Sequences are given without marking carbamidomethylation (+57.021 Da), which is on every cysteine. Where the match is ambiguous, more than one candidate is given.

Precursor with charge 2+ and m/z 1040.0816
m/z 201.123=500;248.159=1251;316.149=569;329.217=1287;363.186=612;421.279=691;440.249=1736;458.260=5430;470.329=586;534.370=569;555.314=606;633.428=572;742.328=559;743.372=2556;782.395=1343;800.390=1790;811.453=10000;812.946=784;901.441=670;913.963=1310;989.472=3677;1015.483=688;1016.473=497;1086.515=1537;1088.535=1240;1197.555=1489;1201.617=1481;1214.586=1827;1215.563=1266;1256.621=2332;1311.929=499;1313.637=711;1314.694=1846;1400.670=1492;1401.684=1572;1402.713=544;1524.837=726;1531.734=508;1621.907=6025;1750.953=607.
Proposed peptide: SLKEPPIIIVPESLEADTK
Confidence: 0.99
Alternatives: none found
Modifications: none
Molecular formula: C94H159N21O31
Monoisotopic mass: 2078.1511 Da
Mass error: -1.2 ppm
Bond coverage: 10 of 18
Source protein: Histone-lysine N-methyltransferase SETD2 (SETD2, Q9BYW2)
Residues: 237-255
Species: Homo sapiens
Order not shown by the fragments: S1-L2, P6-I7, P11-A16, T18-K19
What each peak is: 201.12 b2; 248.16 y2; 329.22 b3; 363.19 y3; 421.28 internal PPII; 440.25 b4-H2O; 458.26 b4; 555.31 b5; 633.43 internal PPIIIV; 811.45 y15²⁺; 989.47 y9; 1088.54 y10; 1201.62 y11; 1314.69 y12; 1524.84 y14; 1621.91 y15; 1750.95 y16

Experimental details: The sample is from Homo sapiens. Sample conditions: strain: K562; treatment: none (nuclear proteome); extract: nuclear extract, FASP digest; method: label-free, SAX fractionation; fraction: SAX pH 8. Proteolytic enzyme: trypsin. The data were collected using HCD fragmentation.